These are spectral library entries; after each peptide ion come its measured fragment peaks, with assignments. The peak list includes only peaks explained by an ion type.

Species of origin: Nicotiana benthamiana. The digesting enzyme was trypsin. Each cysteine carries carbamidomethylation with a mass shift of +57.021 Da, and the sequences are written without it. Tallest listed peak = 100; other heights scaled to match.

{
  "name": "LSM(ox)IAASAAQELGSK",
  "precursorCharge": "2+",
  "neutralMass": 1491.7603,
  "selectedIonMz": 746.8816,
  "masses": [330.151,348.160,404.248,419.194,461.244,646.833,661.354,732.382,737.876,761.386,803.419,890.459,961.500,1032.534,1145.619,1146.627],
  "heights": [7,42,9,10,15,29,16,39,8,7,37,100,58,74,7,8],
  "assignment": ["b3-18","b3","y4","SM(ox)IA internal","b4","y13(2+)","y6","y7","precursor-18(2+)","b8","y8","y9","y10","y11","y12","y12 M+1"]
}
Assignment confidence: 99%

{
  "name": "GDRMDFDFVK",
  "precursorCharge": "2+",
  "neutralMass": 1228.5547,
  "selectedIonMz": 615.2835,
  "masses": [529.259,575.227,655.343,722.290,837.319,984.381,1083.451],
  "heights": [47,74,15,14,100,94,24],
  "assignment": ["y8(2+)","b5","y5","b6","b7","b8","b9"]
}
Assignment confidence: 99%

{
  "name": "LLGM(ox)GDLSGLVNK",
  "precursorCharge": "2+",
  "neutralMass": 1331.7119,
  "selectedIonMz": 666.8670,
  "masses": [261.153,360.222,473.312,617.361,634.863,658.361,730.447,1049.518,1072.562,1106.556],
  "heights": [35,20,32,37,85,38,26,31,43,100],
  "assignment": ["y2","y3","y4","y6","precursor-64(2+)","precursor-17(2+)","y7","y10","b11","y11"]
}
Assignment confidence: 99%